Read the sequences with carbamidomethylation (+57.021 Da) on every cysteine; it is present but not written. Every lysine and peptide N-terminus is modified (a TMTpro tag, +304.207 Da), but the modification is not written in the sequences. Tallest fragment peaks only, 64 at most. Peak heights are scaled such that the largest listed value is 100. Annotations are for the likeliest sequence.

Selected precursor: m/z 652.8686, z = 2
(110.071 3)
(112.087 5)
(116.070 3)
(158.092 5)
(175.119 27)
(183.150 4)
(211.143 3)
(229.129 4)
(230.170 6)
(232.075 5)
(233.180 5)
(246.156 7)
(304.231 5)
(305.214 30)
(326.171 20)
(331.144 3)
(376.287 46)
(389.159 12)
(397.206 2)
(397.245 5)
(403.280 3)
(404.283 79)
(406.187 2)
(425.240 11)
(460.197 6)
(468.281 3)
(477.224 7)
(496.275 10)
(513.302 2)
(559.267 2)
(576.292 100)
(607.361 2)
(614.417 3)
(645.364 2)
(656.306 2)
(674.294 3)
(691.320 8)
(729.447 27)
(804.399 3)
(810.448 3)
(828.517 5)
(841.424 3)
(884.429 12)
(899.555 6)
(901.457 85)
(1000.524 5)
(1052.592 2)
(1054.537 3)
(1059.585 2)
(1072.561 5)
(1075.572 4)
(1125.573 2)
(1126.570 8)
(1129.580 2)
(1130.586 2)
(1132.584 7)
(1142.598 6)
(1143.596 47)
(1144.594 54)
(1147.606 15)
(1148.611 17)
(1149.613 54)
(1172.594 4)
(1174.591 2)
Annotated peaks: 175.119 (y1 +R) | 246.156 (y2 +A) | 406.187 (y3 +C) | 477.224 (y4 +A) | 576.292 (y5 +V) | 691.320 (y6 +D) | 804.399 (y7 +L) | 901.457 (y8 +P) | 404.283 (b1 +V) | 614.417 (b3 +PL) | 729.447 (b4 +D) | 828.517 (b5 +V) | 899.555 (b6 +A) | 1059.585 (b7 +C) | 158.092 (y1-NH3) | 229.129 (y2-NH3) | 389.159 (y3-NH3) | 460.197 (y4-NH3) | 559.267 (y5-NH3) | 674.294 (y6-NH3) | 884.429 (y8-NH3) | 376.287 (a1) | 183.150 (internal PL-CO) | 211.143 (internal PL) | 232.075 (internal AC) | 326.171 (internal PLD) | 331.144 (internal VAC) | 425.240 (internal PLDV) | 496.275 (internal PLDVA) | 656.306 (internal PLDVAC) | 112.087 (imm. R-NH3) | 305.214 (tag ion)
What it could be:
1) VPLDVACAR, probability 0.99
Modifications: only the fixed ones
Elemental formula: C50[13C]7H98N14[15N]2O16S
Theoretical neutral mass: 1303.7243 Da
Error: -1.3 ppm
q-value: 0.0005
Protein's organism: Homo sapiens
Precursor neutral mass: 1303.723 Da
Residues the ladder does not order: none

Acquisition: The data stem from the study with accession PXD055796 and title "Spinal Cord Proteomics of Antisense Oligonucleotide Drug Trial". This sample is of Homo sapiens origin. Conditions of this sample: run type: fraction series; material: spinal cord tissue; extract: high-pH reversed-phase peptide fraction; fraction: 87. Proteolysis was carried out with trypsin. Instrument: Orbitrap Astral (fragmentation by HCD).